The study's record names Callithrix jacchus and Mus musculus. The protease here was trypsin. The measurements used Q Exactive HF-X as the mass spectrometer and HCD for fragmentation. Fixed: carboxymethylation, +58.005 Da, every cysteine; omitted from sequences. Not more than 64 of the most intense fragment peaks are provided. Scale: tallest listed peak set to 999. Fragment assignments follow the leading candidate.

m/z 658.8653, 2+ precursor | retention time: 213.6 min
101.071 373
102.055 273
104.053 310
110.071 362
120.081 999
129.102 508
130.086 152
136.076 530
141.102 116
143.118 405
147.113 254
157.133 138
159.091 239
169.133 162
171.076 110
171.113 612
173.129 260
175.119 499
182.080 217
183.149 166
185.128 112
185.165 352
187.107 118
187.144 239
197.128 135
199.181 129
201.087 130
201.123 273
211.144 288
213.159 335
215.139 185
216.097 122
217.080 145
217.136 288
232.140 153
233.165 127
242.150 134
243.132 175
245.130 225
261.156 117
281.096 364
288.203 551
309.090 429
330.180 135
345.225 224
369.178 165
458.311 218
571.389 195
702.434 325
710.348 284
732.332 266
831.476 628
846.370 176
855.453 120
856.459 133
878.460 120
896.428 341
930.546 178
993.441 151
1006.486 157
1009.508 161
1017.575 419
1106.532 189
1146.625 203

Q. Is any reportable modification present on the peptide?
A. The answer is no.

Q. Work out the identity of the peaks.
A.
ion	m/z
y1	175.119
y2	232.140
y3	345.225
y4	458.311
y5	571.389
y6	702.434
y7	831.476
y8	930.546
y9	1017.575
y10	1146.625
b2	171.113
b4-H2O	369.178
a2	143.118
Imm-E	102.055
Imm-M	104.053

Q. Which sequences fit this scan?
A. {"VAESVEMLILGR": 0.99}